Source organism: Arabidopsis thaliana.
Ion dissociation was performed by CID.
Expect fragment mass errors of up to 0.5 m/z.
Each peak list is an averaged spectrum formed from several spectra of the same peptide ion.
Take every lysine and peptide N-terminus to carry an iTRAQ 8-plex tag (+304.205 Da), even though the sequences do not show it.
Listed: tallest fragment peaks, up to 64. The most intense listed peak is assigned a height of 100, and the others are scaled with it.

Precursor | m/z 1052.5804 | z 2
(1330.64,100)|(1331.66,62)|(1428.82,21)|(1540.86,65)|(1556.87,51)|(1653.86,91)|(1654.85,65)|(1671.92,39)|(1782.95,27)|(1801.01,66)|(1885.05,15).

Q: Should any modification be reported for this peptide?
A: No, nothing to report.

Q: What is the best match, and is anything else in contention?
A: QDQFYETNPLLK, 99%

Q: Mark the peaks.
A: 1330.64 b8, 1331.66 b8 13C, 1428.82 y9, 1540.86 b10, 1556.87 y10, 1653.86 b11, 1654.85 b11 13C, 1671.92 y11

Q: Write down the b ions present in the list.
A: b8, b10 and b11.

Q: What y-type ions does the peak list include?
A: y9, y10 and y11.

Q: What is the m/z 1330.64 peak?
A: Assignment for m/z 1330.64: b8, i.e. the first 8 residues (QDQFYETN), charge 1+.